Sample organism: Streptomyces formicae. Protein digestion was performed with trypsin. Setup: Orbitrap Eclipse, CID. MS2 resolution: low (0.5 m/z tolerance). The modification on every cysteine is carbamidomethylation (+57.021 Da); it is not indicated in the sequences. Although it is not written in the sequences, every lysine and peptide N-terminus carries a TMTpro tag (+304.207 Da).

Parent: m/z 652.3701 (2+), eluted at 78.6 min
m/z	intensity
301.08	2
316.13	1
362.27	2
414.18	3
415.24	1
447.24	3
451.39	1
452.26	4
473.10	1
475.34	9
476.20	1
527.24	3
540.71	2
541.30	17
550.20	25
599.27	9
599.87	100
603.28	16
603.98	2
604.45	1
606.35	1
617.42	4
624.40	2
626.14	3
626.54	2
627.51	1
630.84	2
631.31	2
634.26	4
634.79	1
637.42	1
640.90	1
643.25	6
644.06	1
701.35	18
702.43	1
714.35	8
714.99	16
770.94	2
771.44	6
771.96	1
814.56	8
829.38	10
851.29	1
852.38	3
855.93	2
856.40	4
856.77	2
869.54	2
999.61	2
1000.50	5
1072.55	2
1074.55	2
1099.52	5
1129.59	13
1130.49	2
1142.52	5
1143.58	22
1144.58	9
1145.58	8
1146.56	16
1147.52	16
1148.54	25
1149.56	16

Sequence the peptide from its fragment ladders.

Precursor (2+) at m/z 652.3701: neutral mass 1302.726 Da.

The b ions, taken from the N-terminus, build up from a proton (1.007):
b1 362.27: +361.26 = G with the terminal +304.21
b2 475.34: +113.07 = L/I
b4 701.35: +226.01 = a mass that would fit E + P, or L/I + L/I
b5 814.56: +113.21 = L/I
b6 1000.50: +185.94 = W
b7 1129.59: +129.09 = E
Between the last b ion and the whole peptide (MH+ - H2O): 156.13 = R

Result: GL[gap 226.01]LWER, incomplete where a mass is shown. L is written for L/I.

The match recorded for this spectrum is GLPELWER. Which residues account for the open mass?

The gap of 226.01 is PE, calculated 226.095.
Peptide mass: 1302.726 Da (calculated).

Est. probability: 98%
Peak labels:
362.27: b(1)
447.24: a(2)
475.34: b(2)
476.20: b(2) M+1
603.28: y(4)
643.25: parent-H2O++
701.35: b(4)
702.43: b(4) M+1
714.35: y(5)-H2O
814.56: b(5)
829.38: y(6)
1000.50: b(6)
1129.59: b(7)
1130.49: b(7) M+1